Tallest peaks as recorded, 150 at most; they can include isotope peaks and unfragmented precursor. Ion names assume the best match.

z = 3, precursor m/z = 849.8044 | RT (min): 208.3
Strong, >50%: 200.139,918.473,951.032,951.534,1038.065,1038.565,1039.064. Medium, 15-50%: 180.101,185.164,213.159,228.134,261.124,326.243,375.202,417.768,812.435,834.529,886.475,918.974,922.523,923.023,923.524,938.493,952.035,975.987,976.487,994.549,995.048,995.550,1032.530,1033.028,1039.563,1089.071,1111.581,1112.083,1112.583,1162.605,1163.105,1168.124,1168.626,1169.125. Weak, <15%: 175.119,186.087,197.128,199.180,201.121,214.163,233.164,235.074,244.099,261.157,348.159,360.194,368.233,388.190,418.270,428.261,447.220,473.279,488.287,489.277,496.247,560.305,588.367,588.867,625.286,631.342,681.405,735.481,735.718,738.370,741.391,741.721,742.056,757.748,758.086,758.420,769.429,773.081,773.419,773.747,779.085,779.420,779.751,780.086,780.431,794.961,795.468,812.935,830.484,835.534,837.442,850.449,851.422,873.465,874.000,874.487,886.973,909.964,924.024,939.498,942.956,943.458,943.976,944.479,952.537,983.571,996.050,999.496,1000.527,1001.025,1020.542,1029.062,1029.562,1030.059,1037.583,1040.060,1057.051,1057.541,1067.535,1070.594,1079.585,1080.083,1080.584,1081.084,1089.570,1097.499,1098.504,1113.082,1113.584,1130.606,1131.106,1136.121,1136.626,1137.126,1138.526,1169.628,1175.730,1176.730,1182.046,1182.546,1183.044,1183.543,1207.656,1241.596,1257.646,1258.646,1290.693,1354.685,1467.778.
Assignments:
y1 +R	175.12
y6(2+)	368.23
y7 +V	834.53
y7(2+)	417.77
y10 +IID	1175.73
y10(2+)	588.37
y14(2+)	794.96
y15(2+) +A	830.48
y16(2+) +S	874.00
y17(2+) +P	922.52
y18(2+) +G	951.03
y19(2+) +S	994.55
y20(2+) +S	1038.07
y21(2+) +M[Oxidation]	1111.58
y21(3+)	741.39
y22(2+) +L	1168.12
y22(3+)	779.09
b2 +IV	213.16
b3 +L	326.24
b4 +M[Oxidation]	473.28
b5 +S	560.31
b13	1257.65
y20-H2O(2+)	1029.06
y21-CH4SO(2+)	1079.59
y22-CH4SO(2+)	1136.12
a2	185.16
int(AN)	186.09
int(VP)	197.13
int(NI-CO)	200.14
int(NI)	228.13
int(M[Oxidation]S)	235.07
int(LM[Oxidation])	261.12
int(LM[Oxidation]S)	348.16
int(VLM[Oxidation])	360.19
b2+i	214.16
y7(2+)+i	418.27
y10(2+)+i	588.87
y21(3+)+i	741.72
y21(3+)+2i	742.06
y22(3+)+i	779.42
y22(3+)+2i	779.75
y22(3+)+3i	780.09
y14(2+)+i	795.47
y7+i	835.53
y17(2+)+i	923.02
y17(2+)+2i	923.52
y17(2+)+3i	924.02
y18(2+)+i	951.53
y18(2+)+2i	952.04
y18(2+)+3i	952.54
y19(2+)+i	995.05
y19(2+)+2i	995.55
y19(2+)+3i	996.05
y20-H2O(2+)+i	1029.56
y20-H2O(2+)+2i	1030.06
y20(2+)+i	1038.57
y20(2+)+2i	1039.06
y20(2+)+3i	1039.56
y21-CH4SO(2+)+i	1080.08
y21-CH4SO(2+)+2i	1080.58
y21-CH4SO(2+)+3i	1081.08
y21(2+)+i	1112.08
y21(2+)+2i	1112.58
y21(2+)+3i	1113.08
y22-CH4SO(2+)+i	1136.63
y22-CH4SO(2+)+2i	1137.13
y22(2+)+i	1168.63
y22(2+)+2i	1169.13
y22(2+)+3i	1169.63
y10+i	1176.73
b13+i	1258.65
Best candidate: IVLM[Oxidation]SSGPSANIADIIDVPLPRPR
How sure: high
Modifications: oxidation on M4; Elemental formula: C112H191N31O34S; Precursor error: +0.9 ppm; Share of listed intensity explained: 63%; Cleavages seen: 14 of 23; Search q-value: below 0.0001; Neutral mass: 2546.391 Da; Order not fixed by the main ion series: I1-V2, N11-A13, I15-D17, P19-P23

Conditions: Conditions of this sample: organism: Synechococcus; treatment: cyanophage infection. Cleavage enzyme: trypsin. MS instrument: Q Exactive | fragmentation: HCD.